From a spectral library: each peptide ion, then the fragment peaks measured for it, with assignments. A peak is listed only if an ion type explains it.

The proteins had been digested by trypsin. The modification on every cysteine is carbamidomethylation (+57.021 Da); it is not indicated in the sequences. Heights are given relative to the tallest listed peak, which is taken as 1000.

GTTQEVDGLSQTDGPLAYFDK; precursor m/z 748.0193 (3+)
230.115	269 = internal TQ
262.142	232 = y2
357.182	156 = internal QEV
409.209	501 = y3
427.226	232 = y7^2
517.216	237 = b5
572.271	690 = y4
598.304	347 = b6-18
616.287	283 = b6
643.309	536 = y5
788.370	271 = b8
853.437	768 = y7
910.458	1000 = y8
970.441	202 = b10-18
1025.491	928 = y9
1108.502	310 = y10-18
1126.524	961 = y10
1237.551	234 = y11-17
1341.646	242 = y12
Probability: 99%

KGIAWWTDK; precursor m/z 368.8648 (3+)
129.106	60 = y1-18
147.114	90 = y1
159.095	463 = immonium W
160.095	75 = immonium W+i
244.130	75 = y2-18
262.140	255 = y2
278.668	104 = b5^2
299.212	115 = b3
363.191	1000 = y3
428.236	75 = internal GIAW
528.330	90 = a5
531.259	77 = y4-18
532.244	104 = y4-17
538.325	45 = b5-18
549.264	615 = y4
556.322	604 = b5
714.410	176 = a6
735.362	48 = y5
742.391	30 = b6
Probability: 99%